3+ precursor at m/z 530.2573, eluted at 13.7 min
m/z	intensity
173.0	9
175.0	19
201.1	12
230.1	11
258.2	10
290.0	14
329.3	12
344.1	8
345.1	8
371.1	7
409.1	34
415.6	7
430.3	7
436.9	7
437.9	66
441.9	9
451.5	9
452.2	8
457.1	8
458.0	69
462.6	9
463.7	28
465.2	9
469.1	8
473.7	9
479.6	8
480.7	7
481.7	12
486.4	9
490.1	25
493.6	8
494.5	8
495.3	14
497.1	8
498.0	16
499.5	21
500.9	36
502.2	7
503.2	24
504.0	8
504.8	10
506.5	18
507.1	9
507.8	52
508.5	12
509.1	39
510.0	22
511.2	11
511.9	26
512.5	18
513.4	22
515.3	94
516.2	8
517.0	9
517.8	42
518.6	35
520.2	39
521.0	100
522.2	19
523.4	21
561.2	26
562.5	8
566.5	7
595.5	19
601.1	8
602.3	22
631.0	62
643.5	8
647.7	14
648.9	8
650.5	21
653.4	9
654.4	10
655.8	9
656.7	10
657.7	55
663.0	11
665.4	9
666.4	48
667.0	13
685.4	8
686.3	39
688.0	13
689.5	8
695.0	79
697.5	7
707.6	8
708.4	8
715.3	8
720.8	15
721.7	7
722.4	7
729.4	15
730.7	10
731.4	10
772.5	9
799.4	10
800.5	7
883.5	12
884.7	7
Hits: {"AEQAEADKKQAEDR": "70%", "AEQAEADK[Carbamidomethyl]KAAEDR": "10%", "something else": "20%"}
Assignments, assuming the first:
| m/z | ion |
|---|---|
| 175.0 | y1 |
| 201.1 | b2 |
| 290.0 | y2 |
| 329.3 | b3 |
| 437.9 | y7++ |
| 486.4 | b9++ or y8-H2O++ |
| 490.1 | y4 |
| 495.3 | y8++ |
| 595.5 | y10++ |
| 631.0 | y11++ |
| 650.5 | b12++ |
| 695.0 | y12++ |
| 715.3 | b7 |

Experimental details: Biological source: Mus musculus. Proteomic study of mouse soleus muscle under altered gravity (spaceflight, hypergravity and hindlimb unloading) to find gravity-responsive proteins linked to muscle and bone loss. Muscles from male C57BL/6J mice were analysed against matched controls, and soluble and insoluble protein fractions appear to have been measured separately. Enzyme used for proteolysis: trypsin. These are CID spectra acquired on LTQ Orbitrap Elite. MS2 resolution: low (0.5 m/z tolerance).